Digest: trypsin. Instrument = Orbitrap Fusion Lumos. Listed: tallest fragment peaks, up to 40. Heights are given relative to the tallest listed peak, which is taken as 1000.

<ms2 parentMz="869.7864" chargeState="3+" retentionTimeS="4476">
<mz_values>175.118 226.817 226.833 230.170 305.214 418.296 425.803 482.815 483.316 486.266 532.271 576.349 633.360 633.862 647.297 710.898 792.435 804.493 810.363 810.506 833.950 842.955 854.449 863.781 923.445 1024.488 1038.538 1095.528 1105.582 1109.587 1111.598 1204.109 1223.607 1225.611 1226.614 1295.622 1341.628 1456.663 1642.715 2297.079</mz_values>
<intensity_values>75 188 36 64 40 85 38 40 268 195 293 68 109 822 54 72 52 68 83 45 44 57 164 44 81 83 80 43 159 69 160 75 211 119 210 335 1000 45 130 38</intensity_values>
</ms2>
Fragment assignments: 175.118 (y1) | 305.214 (whole tag) | 418.296 (b1) | 425.803 (b2++) | 483.316 (b3++) | 532.271 (y4) | 576.349 (b5++) | 633.862 (b6++) | 647.297 (y5) | 710.898 (b8++) | 792.435 (b9++) | 810.363 (y6) | 833.950 (b10-H2O++) | 842.955 (b10++) | 863.781 (precursor-H2O+++) | 923.445 (y7) | 1024.488 (y8) | 1038.538 (b13++) | 1095.528 (y16++) | 1341.628 (y11) | 1456.663 (y12) | 1642.715 (y14)
Assignment: [+304.2071]-LK[+304.2071]DGEDPGYTLYDLS[+27.9949]ER - 85%
Mods: a TMTpro tag on the N-terminus, a TMTpro tag on K2 and formylation on S15
Chemical formula: C103[13C]14H181N23[15N]4O39
Error: +0.5 ppm
Bonds covered: 12 of 16
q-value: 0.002
Measured neutral mass: 2606.337 Da
Order taken from the database: G4-E5, P7-G8, L14-E16